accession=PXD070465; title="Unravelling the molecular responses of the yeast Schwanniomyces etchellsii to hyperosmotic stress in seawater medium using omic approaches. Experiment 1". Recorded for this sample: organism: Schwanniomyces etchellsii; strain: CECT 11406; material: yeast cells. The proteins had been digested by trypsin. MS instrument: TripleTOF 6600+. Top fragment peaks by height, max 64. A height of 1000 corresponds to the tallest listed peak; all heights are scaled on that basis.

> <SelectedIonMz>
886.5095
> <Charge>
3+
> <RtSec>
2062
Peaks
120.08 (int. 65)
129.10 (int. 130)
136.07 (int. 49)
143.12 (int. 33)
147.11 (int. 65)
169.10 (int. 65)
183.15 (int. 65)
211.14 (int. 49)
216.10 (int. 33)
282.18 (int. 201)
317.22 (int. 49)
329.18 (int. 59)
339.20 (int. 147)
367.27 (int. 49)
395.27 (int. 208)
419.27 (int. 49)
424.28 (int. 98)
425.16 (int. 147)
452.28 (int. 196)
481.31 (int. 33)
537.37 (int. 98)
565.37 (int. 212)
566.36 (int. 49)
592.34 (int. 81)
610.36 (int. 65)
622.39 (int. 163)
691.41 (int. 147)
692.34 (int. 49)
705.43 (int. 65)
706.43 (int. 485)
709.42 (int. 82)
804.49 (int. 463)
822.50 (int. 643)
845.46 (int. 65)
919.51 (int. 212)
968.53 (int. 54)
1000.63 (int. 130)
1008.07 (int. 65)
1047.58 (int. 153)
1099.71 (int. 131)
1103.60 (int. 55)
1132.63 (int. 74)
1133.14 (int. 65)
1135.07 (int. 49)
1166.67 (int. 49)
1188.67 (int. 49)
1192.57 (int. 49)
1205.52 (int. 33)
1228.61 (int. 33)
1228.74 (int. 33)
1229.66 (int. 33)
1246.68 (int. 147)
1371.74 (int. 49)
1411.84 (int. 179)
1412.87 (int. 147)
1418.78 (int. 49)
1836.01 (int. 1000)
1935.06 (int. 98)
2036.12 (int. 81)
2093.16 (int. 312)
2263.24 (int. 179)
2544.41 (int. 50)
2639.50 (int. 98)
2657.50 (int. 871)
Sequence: IPALGIGTVPPDDPSQVKDIIITAVK, 0.99
Error: +0.6 ppm
Matched intensity: 73%
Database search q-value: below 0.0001
Measured neutral mass: 2656.507 Da
Order not fixed by the main ion series: P2-A3, P10-D13, P14-Q16, K18-T23, A24-V25
Fragment assignments:
- y1-H2O, 129.10
- y1, 147.11
- internal-PA, 169.10
- a2, 183.15
- internal-SQ, 216.10
- b3, 282.18
- y3, 317.22
- a4, 367.27
- b4, 395.27
- internal-PPDD, 425.16
- b5, 452.28
- b6, 565.37
- b7, 622.39
- b8-H2O, 705.43
- y13++, 706.43
- b9-H2O, 804.49
- b9, 822.50
- y9, 1000.63
- y10, 1099.71
- y21++, 1103.60
- y23++, 1188.67
- b13, 1246.68
- y13, 1411.84
- y17, 1836.01
- y18, 1935.06
- y19, 2036.12
- y20, 2093.16
- y22, 2263.24
- y25, 2544.41
- prec, 2657.50